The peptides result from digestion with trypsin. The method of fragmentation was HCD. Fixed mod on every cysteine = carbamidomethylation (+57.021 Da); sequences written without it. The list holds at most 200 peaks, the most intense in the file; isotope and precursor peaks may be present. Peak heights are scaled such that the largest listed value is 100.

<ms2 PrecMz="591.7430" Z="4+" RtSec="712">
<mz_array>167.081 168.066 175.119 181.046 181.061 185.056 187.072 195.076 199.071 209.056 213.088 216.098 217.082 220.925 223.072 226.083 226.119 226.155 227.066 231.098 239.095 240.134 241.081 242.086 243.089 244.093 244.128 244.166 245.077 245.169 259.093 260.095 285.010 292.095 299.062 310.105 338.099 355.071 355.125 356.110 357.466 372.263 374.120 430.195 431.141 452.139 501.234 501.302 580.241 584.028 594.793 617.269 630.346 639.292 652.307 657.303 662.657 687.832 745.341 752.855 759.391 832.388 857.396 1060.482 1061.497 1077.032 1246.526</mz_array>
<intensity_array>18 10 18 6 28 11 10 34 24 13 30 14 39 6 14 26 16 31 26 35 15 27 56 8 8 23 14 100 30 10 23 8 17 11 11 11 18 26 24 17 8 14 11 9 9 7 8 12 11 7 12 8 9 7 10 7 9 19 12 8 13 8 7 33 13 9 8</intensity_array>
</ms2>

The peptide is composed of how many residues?
Residue count: 20.

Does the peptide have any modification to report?
Negative.

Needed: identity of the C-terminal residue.
K, lysine.

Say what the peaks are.
- 244.166: y2
- 241.081: b2-18
- 231.098: a2
- 1060.482: y9
- 226.155: y2-18
- 355.125: b3-18
- 259.093: b2
- 687.832: y12(2+)
- 356.110: b3-17
- 372.263: y3
- 759.391: y6
- 501.302: y4
- 745.341: y13(2+)
- 594.793: y10(2+)
- 374.120: internal EDE
- 652.307: y11(2+)
- 245.169: y2 13C
- 430.195: internal DADK
- 630.346: y5
- 431.141: internal EDAD
- 242.086: b2-18 13C
- 260.095: b2 13C
- 857.396: y7-17

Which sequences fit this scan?
* EENEDEEDADKGEDEEEKPK: secure

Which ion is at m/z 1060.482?
The peak at m/z 1060.482 belongs to y9, i.e. the last 9 residues (GEDEEEKPK), charge 1+.